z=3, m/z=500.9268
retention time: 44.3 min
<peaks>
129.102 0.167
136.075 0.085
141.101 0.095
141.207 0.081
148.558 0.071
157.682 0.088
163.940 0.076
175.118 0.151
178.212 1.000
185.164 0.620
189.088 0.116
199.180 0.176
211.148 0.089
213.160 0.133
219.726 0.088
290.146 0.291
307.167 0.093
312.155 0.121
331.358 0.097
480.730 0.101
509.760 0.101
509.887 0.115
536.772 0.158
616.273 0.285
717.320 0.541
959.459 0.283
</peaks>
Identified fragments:
175.118: y1
185.164: a2
213.160: b2
290.146: y2
536.772: y8++
616.273: y5
717.320: y6
959.459: y7
Possible peptides:
  VIDTIK[+114.0429]TNPDDR (almost certain, 99%)
Modifications: a diglycine remnant of ubiquitin on K6; Molecular formula: C62H105N19O24; Monoisotopic mass: 1499.7580 Da; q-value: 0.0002; Species: Homo sapiens

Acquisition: The sample derives from Homo sapiens. The study maps ubiquitylation sites in the ubiquitin ligase mysterin by ubiquitin remnant (K-ε-GG) profiling. HEK293T cells transiently expressed FLAG-tagged wild-type mysterin or its RING finger, RZ finger, ATPase, or combined mutants, or an empty mock control, each in duplicate. Sample details: strain: HEK293T; material: cells; genotype: mysterin ATPase mutant (K2426A/K2775A) overexpression; extract: K-ε-GG ubiquitin remnant peptide enrichment. Enzymatic digestion was performed using trypsin. The instrument in this experiment was Orbitrap Fusion Lumos; ions were fragmented by HCD.